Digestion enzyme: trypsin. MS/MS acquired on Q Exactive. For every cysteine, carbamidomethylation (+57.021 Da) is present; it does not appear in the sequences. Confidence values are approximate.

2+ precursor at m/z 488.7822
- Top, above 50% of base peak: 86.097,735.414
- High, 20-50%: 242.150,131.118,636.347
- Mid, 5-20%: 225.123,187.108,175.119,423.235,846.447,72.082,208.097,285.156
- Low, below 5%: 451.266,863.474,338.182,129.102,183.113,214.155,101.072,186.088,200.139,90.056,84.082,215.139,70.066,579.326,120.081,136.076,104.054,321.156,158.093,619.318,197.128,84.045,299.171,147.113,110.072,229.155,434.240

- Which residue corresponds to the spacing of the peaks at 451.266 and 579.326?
  The two peaks differ by 128.060; this matches glutamine (Q), residue mass 128.059.

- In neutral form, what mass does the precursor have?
  M = (m/z − 1.00728) × 2 = 975.550 Da.

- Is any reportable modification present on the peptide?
  No modifications to list.

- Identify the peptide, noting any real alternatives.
  LQVGQLYR (confidence 99%)

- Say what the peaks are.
  imm(L/I) at 86.097 | y6 at 735.414 | b2 at 242.150 | y5 at 636.347 | b2-NH3 at 225.123 | y1 at 175.119 | y7-NH3 at 846.447 | imm(V) at 72.082 | int(QVG) at 285.156 | y3 at 451.266 | y7 at 863.474 | y2 at 338.182 | a2 at 214.155 | imm(Q) at 101.072 | int(GQ) at 186.088 | y4 at 579.326 | imm(Y) at 136.076 | y2-NH3 at 321.156 | y1-NH3 at 158.093 | y5-NH3 at 619.318 | imm(Q-NH3) at 84.045 | int(GQL) at 299.171 | y3-NH3 at 434.240

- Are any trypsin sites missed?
  No site was missed.